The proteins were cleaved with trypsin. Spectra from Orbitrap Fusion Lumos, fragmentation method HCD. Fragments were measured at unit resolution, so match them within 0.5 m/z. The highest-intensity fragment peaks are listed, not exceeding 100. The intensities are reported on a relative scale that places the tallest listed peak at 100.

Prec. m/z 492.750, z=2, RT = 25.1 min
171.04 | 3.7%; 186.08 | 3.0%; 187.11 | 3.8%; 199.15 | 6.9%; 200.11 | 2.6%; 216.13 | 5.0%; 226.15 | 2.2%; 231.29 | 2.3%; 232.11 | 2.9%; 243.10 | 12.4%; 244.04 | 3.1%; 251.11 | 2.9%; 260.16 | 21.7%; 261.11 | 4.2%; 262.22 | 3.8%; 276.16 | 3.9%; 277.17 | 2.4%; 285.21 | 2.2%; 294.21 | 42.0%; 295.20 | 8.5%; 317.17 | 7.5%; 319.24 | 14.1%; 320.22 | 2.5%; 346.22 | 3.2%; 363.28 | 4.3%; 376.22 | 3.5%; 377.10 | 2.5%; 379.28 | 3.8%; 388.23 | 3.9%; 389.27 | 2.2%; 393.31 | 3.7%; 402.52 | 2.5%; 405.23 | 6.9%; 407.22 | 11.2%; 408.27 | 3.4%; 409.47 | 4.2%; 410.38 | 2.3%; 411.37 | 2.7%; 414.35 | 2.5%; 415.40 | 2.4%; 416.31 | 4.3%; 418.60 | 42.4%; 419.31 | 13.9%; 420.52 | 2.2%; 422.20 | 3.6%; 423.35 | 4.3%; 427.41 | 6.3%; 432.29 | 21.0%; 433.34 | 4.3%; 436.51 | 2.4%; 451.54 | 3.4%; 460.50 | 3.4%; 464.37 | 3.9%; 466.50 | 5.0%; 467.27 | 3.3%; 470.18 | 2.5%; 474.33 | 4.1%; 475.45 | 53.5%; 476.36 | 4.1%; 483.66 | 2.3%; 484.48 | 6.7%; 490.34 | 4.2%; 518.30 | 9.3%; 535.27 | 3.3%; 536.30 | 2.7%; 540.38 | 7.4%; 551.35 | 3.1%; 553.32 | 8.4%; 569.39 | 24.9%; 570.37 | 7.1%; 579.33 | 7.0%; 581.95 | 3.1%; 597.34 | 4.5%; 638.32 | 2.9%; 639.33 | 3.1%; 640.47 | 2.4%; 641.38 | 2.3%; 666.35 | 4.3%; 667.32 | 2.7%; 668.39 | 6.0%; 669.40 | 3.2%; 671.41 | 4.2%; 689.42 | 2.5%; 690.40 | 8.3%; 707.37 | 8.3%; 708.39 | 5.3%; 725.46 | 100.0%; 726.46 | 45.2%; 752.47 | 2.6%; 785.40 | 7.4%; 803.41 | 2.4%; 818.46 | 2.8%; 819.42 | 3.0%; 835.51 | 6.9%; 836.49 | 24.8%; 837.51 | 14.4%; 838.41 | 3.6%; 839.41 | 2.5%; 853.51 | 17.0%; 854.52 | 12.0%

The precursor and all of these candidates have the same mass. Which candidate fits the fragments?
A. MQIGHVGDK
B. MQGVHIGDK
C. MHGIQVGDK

(B)

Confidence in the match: very high
Matched peaks:
262.22	y2
319.24	y3
432.29	y4
569.39	y5
668.39	y6
725.46	y7
853.51	y8
260.16	b2
317.17	b3
416.31	b4
553.32	b5
666.35	b6
551.35	y5-H2O
707.37	y7-H2O
835.51	y8-H2O
836.49	y8-NH3
243.10	b2-NH3
535.27	b5-H2O
433.34	y4 iso1
570.37	y5 iso1
669.40	y6 iso1
726.46	y7 iso1
837.51	y8-NH3 iso1
854.52	y8 iso1